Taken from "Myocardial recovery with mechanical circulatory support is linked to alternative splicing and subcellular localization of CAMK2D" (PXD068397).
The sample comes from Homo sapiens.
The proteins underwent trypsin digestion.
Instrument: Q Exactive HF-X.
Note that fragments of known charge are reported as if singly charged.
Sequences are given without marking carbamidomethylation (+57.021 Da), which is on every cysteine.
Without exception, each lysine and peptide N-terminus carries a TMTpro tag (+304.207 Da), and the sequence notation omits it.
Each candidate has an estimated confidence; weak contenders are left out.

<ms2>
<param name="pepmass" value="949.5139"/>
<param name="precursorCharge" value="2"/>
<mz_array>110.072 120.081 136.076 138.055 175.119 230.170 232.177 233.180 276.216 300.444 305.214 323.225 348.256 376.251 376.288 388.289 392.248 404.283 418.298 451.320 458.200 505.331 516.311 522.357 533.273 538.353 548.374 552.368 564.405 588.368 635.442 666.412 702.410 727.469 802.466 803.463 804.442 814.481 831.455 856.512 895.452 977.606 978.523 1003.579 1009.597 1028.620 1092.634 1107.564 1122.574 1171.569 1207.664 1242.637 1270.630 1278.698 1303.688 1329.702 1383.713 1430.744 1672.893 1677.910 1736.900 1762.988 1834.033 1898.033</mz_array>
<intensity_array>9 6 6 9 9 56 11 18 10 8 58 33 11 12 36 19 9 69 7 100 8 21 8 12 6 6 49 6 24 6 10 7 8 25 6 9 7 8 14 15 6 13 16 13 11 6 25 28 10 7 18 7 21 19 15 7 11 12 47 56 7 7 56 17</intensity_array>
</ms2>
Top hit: VTM(+15.99)NEFEYLK, 99%
Theoretical neutral mass: 1897.0152 Da
Mass error: -1.0 ppm
Matched intensity: 44%
Cleavages seen: 7 of 9
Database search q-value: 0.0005
From protein: RAC-alpha serine/threonine-protein kinase (AKT1, P31749)
Protein positions: 145-154
Residues whose order the peaks leave open: M3-E5
Peaks accounted for: [(451.320, "y1"), (564.405, "y2"), (727.469, "y3"), (856.512, "y4"), (1003.579, "y5"), (404.283, "b1"), (505.331, "b2"), (895.452, "b5"), (1171.569, "b7"), (1329.702, "y8-CH4SO"), (1430.744, "y9-CH4SO"), (588.368, "b3-CH4SO"), (702.410, "b4-CH4SO"), (831.455, "b5-CH4SO"), (978.523, "b6-CH4SO"), (1107.564, "b7-CH4SO"), (1270.630, "b8-CH4SO"), (1383.713, "b9-CH4SO"), (376.288, "a1"), (1898.033, "p"), (120.081, "imm F"), (136.076, "imm Y"), (305.214, "cleaved tag")]